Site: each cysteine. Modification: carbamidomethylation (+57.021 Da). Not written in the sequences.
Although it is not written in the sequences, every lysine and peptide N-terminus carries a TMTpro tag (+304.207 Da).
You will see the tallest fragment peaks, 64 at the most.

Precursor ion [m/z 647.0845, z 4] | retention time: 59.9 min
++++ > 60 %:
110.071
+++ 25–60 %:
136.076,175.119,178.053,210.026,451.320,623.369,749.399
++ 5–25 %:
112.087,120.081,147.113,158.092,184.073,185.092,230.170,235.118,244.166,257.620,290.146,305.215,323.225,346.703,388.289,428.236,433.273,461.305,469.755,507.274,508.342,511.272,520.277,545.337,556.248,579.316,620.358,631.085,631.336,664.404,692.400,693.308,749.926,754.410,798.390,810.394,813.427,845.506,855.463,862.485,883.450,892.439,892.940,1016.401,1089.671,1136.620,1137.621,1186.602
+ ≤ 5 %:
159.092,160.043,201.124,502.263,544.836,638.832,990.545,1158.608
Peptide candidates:
1) SDLELQFKCYHHEDR (99%)
PTMs: only the fixed ones
Formula: C101[13C]14H175N27[15N]4O34S
Source protein: Zinc finger MIZ domain-containing protein 1 (Zmiz1, Q6P1E1)
Order taken from the database: S1-D2, C9-Y10, H12-E13
What each peak is: H immonium = 110.07 | Y immonium = 136.08 | y1 = 175.12 | b4 = 749.40 | F immonium = 120.08 | whole tag = 305.22 | b2 = 507.27 | b3 = 620.36 | y4 = 556.25 | y5 = 693.31 | b7 = 1137.62 | y9^2 = 798.39 | b5 = 862.49 | y2 = 290.15 | y7 = 1016.40 | y1-NH3 = 158.09 | R-NH3 immonium = 112.09 | b6 = 990.55

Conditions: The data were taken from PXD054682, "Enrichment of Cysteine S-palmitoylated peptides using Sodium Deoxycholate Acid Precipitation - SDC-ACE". Species listed for the study: Acyrthosiphon pisum and Mus musculus. Recorded for this sample: material: tissue membrane protein fraction (pooled TMT mix of six tissues); tmt channels: kidney, heart, brain, liver, brown adipose tissue, white adipose tissue (2 replicates each), tissue mixture; extract: SDC-ACE enriched de-palmitoylated peptides; method: TMTpro labelling, high pH RP fractionation, Orbitrap Exploris 480, HCD; fraction: high pH fraction 05. Proteolysis: trypsin. Fragmentation type: HCD.